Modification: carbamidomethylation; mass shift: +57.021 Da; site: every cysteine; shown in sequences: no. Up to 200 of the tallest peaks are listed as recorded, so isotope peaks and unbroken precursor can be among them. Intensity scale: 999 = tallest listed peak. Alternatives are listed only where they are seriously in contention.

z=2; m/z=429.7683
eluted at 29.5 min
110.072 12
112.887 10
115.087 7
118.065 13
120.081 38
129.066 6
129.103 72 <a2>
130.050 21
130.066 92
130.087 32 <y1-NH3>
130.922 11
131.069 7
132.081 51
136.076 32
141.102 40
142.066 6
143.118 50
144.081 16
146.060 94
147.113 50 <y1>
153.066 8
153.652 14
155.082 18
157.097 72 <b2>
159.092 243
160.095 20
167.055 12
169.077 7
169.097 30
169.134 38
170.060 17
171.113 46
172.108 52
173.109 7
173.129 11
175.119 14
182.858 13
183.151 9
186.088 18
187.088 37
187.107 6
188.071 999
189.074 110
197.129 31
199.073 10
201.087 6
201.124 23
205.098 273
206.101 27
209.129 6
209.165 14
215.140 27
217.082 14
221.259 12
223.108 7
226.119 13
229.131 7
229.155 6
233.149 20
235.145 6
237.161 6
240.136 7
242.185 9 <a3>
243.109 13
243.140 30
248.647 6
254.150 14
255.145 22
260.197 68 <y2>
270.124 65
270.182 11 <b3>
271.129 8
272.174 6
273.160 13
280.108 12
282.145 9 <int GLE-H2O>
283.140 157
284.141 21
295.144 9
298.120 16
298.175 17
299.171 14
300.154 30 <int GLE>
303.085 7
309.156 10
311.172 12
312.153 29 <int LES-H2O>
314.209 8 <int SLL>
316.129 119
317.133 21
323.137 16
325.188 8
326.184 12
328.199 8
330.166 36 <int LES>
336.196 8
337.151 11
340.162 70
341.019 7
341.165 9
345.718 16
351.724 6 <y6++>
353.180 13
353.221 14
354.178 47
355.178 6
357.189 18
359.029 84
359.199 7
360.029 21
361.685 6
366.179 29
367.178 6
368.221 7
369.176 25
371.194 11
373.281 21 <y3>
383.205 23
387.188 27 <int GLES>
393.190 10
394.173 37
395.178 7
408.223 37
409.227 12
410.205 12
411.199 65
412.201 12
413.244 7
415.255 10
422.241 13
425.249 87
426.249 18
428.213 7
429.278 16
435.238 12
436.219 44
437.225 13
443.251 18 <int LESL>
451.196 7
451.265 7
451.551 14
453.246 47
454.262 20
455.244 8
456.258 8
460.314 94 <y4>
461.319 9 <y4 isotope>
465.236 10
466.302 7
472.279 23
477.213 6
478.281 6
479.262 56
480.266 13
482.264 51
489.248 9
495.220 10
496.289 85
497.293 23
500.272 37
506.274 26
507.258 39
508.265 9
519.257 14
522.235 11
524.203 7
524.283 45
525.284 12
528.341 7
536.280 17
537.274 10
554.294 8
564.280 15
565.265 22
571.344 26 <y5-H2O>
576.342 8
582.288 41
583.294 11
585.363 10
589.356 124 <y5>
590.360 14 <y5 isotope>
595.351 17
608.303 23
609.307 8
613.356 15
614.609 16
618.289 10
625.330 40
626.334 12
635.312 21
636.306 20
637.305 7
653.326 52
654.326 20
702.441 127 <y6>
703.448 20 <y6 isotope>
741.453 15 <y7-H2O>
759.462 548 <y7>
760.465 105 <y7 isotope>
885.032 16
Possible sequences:
  VGLESLLK: near certain
Modifications: none
Chemical formula: C39H71N9O12
Calculated monoisotopic mass: 857.5222 Da
Error: -0.2 ppm
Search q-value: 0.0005
Taxon: Saccharomyces cerevisiae
Measured neutral mass: 857.522 Da

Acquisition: The sample comes from Saccharomyces cerevisiae. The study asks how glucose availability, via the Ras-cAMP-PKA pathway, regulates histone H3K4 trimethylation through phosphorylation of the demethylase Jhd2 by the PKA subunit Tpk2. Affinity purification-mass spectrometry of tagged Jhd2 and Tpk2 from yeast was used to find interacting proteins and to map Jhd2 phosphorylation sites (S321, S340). Digested with trypsin. Note that the data were acquired on Q Exactive HF with HCD fragmentation.